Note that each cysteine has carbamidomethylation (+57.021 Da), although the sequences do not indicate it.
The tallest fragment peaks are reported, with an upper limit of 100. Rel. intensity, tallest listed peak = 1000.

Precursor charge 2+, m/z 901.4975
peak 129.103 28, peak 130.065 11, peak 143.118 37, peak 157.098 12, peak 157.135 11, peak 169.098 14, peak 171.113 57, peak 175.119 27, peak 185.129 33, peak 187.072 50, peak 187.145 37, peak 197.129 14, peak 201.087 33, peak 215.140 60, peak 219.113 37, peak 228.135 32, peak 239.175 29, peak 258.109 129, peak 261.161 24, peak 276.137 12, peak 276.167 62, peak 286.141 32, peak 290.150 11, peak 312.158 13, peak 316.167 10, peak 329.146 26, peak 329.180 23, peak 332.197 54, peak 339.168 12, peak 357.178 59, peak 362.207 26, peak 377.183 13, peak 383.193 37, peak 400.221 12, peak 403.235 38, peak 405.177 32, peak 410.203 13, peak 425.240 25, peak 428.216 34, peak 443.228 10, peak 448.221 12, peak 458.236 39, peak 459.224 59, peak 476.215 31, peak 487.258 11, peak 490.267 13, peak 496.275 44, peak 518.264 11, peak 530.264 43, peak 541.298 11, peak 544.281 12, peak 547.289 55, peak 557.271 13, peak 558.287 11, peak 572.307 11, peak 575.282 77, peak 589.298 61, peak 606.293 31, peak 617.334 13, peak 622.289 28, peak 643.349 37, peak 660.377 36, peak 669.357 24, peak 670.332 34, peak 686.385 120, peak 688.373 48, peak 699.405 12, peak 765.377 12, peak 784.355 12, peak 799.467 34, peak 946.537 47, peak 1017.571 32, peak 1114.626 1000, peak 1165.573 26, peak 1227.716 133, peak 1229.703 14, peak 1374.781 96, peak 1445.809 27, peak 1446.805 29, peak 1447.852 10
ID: AVGEAFLPAFLPLAETR (99%)
PTMs: none
Calculated mass: 1800.9774 Da
Precursor error: +1.7 ppm
Matched intensity: 76%
Backbone bonds with an ion: 12 of 16
From protein: coproporphyrinogen oxidase (Pden_1752, A1B2V5)
Species: Paracoccus denitrificans
Precursor neutral mass: 1800.980 Da
Order not fixed by the main ion series: A1-V2, P12-E15
What each peak is: {"y(1) +R": 175.119, "y(2) +T": 276.167, "y(6)": 686.385, "y(7) +L": 799.467, "y(8) +F": 946.537, "y(9) +A": 1017.571, "y(10) +P": 1114.626, "y(11) +L": 1227.716, "y(12) +F": 1374.781, "y(13) +A": 1445.809, "b(2) +AV": 171.113, "b(3) +G": 228.135, "b(4) +E": 357.178, "b(5) +A": 428.216, "b(6) +F": 575.282, "b(7) +L": 688.373, "y(4)-H2O": 458.236, "y(4)-NH3": 459.224, "y(5)-NH3": 572.307, "y(6)-NH3": 669.357, "b(4)-H2O": 339.168, "b(5)-H2O": 410.203, "b(6)-H2O": 557.271, "a(2)": 143.118, "a(4)": 329.180, "a(5)": 400.221, "a(6)": 547.289, "a(7)": 660.377, "int VG-CO": 129.103, "int VG": 157.098, "int LA-CO": 157.135, "int PA": 169.098, "int LA": 185.129, "int GE": 187.072, "int EA": 201.087, "int AF": 219.113, "int GEA": 258.109, "int FL": 261.161, "int VGE": 286.141, "int PAF": 316.167, "int AFL": 332.197, "int GEAF": 405.177, "y(13) isotope": 1446.805}

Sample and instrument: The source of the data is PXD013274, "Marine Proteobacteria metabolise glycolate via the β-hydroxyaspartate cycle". The sample analysed here came from Paracoccus denitrificans PD1222. Sample conditions: strain: PD1222; material: cells; time: mid-exponential phase; extract: SDS lysate, tryptic peptides (SP3). Proteolytic enzyme: trypsin. MS instrument: Q Exactive.